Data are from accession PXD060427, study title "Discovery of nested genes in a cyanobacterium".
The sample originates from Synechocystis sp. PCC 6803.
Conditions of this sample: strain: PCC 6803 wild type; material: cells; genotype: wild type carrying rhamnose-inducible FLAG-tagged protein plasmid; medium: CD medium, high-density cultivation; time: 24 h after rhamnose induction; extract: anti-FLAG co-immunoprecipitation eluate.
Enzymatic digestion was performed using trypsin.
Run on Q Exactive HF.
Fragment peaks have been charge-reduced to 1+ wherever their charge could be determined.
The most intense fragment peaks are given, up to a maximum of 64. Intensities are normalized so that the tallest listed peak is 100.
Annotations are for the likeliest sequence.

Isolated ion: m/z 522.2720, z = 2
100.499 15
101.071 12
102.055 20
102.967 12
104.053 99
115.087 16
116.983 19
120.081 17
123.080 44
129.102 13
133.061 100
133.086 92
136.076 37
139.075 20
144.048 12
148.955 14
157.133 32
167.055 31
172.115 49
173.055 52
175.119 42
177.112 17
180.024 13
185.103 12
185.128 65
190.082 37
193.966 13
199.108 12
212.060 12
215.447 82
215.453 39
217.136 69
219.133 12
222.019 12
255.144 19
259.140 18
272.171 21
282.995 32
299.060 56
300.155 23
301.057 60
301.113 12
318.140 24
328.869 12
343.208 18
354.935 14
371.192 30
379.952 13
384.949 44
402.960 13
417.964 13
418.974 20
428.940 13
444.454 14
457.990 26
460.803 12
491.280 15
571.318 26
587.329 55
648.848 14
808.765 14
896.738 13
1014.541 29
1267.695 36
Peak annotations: 101.071 imm. Q, 102.055 imm. E, 133.061 y1, 157.133 a2, 173.055 y2-17, 185.128 b2, 190.082 y2, 301.113 y3-17, 318.140 y3
Leading candidate: LALADLEQGN [90%]
Theoretical neutral mass: 1042.5295 Da | Bond coverage: 4 of 9 | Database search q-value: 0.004 | From protein: Sll1620 protein (sll1620, P73730) | Organism: Synechocystis sp. | Stretches of unproven order: L1-A2, L3-E7